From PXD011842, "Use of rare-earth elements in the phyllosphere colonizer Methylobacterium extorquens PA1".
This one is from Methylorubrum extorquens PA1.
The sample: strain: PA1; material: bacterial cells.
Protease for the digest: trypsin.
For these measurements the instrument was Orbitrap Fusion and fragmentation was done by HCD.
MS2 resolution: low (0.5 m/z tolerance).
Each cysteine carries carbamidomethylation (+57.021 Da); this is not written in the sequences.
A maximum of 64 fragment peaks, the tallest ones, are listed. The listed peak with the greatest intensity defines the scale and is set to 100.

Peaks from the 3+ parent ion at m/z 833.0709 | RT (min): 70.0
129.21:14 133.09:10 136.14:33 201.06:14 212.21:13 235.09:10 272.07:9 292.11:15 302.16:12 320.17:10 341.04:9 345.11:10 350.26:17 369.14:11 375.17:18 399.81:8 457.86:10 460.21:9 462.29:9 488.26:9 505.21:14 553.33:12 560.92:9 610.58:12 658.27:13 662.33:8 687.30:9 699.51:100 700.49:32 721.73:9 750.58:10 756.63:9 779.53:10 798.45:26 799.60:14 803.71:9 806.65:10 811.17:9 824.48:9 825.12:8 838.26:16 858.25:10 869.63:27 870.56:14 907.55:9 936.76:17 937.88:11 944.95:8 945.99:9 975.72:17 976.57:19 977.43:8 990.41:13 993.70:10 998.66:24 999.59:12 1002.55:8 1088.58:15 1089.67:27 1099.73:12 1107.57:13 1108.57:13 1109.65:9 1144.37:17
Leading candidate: IACLCSSDTVYQTEAVPAAEALK
Confidence in the match: high, 99%
PTMs: only the fixed ones
Elemental formula: C106H173N27O38S2
Theoretical neutral mass: 2496.1876 Da
Mass error: +1.3 ppm
Matched intensity: 40%
Bonds covered: 7 of 22
Protein: Methylmalonyl-CoA beta subunit (mcmB, A0A2N9ARV5)
Neutral mass: 2496.191 Da
Fragment matches: y7 (699.51), imm. Y (136.14), y7 isotope (700.49), y9 (869.63), y8 (798.45), y10 (998.66), y7^2+ (350.26), y9 isotope (870.56), y8 isotope (799.60), y1-H2O (129.21), b10 (1107.57), y10 isotope (999.59), y11 (1099.73), b13^2+ (750.58), b8 (907.55), y8^2+ (399.81)